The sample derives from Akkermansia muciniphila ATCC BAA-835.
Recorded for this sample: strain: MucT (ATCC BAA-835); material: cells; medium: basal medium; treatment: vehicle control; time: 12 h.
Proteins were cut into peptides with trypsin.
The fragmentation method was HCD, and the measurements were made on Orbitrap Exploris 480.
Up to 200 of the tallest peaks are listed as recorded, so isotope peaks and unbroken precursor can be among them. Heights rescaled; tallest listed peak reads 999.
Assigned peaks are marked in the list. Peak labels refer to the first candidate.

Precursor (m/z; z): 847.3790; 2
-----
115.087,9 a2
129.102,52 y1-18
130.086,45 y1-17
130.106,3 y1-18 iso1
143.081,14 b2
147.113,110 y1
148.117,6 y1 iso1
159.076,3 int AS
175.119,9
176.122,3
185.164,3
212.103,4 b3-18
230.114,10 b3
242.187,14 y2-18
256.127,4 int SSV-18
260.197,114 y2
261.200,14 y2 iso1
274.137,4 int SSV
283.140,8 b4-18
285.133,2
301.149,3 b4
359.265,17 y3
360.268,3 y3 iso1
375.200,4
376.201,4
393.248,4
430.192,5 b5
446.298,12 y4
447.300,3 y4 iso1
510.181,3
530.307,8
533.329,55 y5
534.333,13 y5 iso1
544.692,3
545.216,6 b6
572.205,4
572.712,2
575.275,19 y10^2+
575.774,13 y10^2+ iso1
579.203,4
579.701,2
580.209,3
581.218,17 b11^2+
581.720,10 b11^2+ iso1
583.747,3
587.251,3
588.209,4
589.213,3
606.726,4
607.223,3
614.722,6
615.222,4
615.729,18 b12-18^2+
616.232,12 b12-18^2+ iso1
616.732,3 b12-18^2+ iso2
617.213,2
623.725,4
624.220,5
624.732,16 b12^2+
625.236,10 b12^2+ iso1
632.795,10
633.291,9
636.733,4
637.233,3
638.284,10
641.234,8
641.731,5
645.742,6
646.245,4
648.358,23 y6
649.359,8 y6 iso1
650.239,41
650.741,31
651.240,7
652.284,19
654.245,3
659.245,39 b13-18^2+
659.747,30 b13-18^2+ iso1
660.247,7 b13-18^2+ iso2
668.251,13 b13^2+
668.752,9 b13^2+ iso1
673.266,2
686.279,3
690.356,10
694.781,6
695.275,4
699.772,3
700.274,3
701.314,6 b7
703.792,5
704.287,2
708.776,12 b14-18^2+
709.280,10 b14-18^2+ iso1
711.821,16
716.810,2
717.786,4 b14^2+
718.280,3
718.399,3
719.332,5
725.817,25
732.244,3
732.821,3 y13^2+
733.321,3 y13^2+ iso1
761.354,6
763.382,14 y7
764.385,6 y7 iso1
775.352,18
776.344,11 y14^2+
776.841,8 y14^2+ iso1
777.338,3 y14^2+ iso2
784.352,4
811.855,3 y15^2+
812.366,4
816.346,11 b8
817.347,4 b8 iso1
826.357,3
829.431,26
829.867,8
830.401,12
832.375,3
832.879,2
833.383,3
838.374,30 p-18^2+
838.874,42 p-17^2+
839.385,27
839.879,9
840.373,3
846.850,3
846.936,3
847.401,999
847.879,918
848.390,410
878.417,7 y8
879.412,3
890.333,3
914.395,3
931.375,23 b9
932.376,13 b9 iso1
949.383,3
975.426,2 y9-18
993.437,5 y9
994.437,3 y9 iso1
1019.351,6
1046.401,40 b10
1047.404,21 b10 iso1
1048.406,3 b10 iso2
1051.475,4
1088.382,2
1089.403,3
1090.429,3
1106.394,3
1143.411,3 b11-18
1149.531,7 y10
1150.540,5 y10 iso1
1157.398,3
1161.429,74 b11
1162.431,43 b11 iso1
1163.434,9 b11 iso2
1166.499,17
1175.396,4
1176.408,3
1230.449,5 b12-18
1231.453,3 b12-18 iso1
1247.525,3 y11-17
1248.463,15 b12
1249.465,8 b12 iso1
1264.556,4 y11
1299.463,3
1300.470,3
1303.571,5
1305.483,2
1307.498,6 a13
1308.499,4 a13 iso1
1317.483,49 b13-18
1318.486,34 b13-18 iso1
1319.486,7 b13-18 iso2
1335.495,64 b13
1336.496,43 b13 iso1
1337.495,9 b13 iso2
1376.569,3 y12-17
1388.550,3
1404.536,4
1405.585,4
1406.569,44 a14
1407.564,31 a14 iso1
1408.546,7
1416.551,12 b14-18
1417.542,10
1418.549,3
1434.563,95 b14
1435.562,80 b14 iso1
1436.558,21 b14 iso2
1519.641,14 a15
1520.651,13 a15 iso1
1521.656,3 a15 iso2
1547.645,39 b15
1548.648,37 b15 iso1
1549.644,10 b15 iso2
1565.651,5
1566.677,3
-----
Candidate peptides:
- AASAEDRDDDDSSVIK: firm
PTMs: none; Calculated mass: 1692.7439 Da; Precursor mass error: -0.2 ppm; Matched intensity: 39%; Cleavages seen: 15 of 15; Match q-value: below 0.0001; From protein: Uncharacterized protein (Amuc_0126, B2ULS6); Position in protein: 752-767; Protein's organism: Akkermansia muciniphila; Measured neutral mass: 1692.743 Da